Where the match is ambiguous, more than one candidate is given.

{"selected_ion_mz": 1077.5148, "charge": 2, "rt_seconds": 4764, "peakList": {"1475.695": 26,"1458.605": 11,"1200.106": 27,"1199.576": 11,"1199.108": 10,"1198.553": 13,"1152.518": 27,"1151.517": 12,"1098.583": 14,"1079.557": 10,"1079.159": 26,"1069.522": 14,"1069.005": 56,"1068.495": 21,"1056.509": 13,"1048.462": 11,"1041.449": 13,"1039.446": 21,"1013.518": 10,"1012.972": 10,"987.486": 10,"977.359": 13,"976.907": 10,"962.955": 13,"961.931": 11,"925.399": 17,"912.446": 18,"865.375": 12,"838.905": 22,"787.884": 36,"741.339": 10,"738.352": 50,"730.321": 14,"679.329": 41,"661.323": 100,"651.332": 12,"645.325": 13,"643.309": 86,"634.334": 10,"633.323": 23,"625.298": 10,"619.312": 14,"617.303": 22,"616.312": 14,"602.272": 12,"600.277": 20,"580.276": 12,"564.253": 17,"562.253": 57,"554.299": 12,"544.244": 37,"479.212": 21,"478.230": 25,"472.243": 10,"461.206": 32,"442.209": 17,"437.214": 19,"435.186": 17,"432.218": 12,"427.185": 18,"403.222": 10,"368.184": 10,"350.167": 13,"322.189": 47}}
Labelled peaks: 322.189 (y2) | 437.214 (y3) | 600.277 (y4) | 1151.517 (y9) | 1475.695 (y12) | 738.352 (y12^2) | 787.884 (y13^2) | 1012.972 (y17^2) | 479.212 (b4) | 679.329 (b6) | 461.206 (b4-H2O) | 562.253 (b5-H2O) | 661.323 (b6-H2O) | 1098.583 (b10-H2O) | 651.332 (a6) | 1068.495 (p-H2O^2) | 1069.005 (p-NH3^2)
Proposed sequence: ETTFTVPNLLDGHEYDFR
Match probability: 90%
Modifications: none
Elemental formula: C97H140N24O32
Error: +3.9 ppm
Matched intensity: 42%
Cleavages seen: 8 of 17
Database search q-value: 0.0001
Order not fixed by the main ion series: T2-F4, P7-L9, L10-E14, F17-R18

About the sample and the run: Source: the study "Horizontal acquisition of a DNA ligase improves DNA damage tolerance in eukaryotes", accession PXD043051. The material is from Adineta vaga. Sample conditions: material: whole animal soluble protein extract. The digesting enzyme was trypsin. Instrument used: timsTOF Pro.